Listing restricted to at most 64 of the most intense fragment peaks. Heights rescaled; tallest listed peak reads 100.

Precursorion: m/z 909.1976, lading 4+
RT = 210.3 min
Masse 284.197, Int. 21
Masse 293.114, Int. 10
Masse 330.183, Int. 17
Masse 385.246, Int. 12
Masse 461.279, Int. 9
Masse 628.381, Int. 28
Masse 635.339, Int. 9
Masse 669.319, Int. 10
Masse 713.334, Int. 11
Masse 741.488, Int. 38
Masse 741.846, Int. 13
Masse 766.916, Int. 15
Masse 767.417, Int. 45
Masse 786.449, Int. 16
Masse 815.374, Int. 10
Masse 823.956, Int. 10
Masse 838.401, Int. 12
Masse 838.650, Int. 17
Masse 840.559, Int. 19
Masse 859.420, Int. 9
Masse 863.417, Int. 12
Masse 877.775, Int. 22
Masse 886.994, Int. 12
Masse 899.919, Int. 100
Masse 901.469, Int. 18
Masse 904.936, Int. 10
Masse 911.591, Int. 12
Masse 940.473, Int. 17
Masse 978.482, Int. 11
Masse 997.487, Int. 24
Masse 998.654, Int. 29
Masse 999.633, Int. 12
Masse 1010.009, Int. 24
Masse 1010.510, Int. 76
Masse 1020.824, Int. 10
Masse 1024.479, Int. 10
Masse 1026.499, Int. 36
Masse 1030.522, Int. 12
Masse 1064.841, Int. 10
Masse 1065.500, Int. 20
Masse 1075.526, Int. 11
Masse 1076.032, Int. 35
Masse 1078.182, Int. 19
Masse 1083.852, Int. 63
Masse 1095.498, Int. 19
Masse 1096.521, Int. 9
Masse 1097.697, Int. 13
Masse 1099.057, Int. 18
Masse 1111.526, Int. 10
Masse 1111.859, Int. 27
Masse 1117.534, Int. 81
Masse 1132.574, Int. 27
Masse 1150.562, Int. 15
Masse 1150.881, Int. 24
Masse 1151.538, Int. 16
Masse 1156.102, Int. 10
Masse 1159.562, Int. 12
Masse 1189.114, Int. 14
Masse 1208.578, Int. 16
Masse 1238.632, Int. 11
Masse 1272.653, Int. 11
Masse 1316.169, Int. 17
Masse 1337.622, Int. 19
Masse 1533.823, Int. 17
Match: IAVTGDSGNGMSSFINALRFIGHEEEDSAPTGVVR (confidence 0.99)
Chemical formula: C155H245N45O54S | Explained intensity: 39% | Bond coverage: 18 of 34 | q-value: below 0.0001 | Protein's organism: Mus musculus | Observed mass: 3632.761 Da
Annotation: y6 628.381 | y8 +SA 786.449 | y9 +D 901.469 | y10 +E 1030.522 | y11 +E 1159.562 | y13++ +HE 713.334 | y14++ +G 741.846 | y20++ 1099.057 | y23++ +SFI 1272.653 | y24++ +S 1316.169 | y24+++ 877.775 | y26+++ +GM 940.473 | y27+++ +N 978.482 | y28+++ +G 997.487 | y29+++ +S 1026.499 | y30+++ +D 1064.841 | y31+++ +G 1083.852 | y32+++ +T 1117.534 | y32++++ 838.401 | y33+++ +V 1150.562 | b3 +IAV 284.197 | b4 +T 385.246 | y16-NH3++ 863.417 | precursor-NH3++++ 904.936 | y32++++ iso1 838.650
Apparently also in the isolation window: VDIDDHTDLAIEYEVSAVPTVLAIK, charge 3, m/z 909.48; its peaks: y7 741.488 | y8 840.559 | y9 911.591 | b10 1095.498 | y11 1097.697 | b11 1208.578 | b12 1337.622

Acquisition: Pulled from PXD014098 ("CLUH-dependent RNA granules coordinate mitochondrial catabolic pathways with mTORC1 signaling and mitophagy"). Organism of origin: Mus musculus. Conditions of this sample: material: primary hepatocytes; genotype: liver-specific Cluh knockout. Proteins were subjected to digestion with trypsin. Instrument and fragmentation method: Q Exactive, HCD.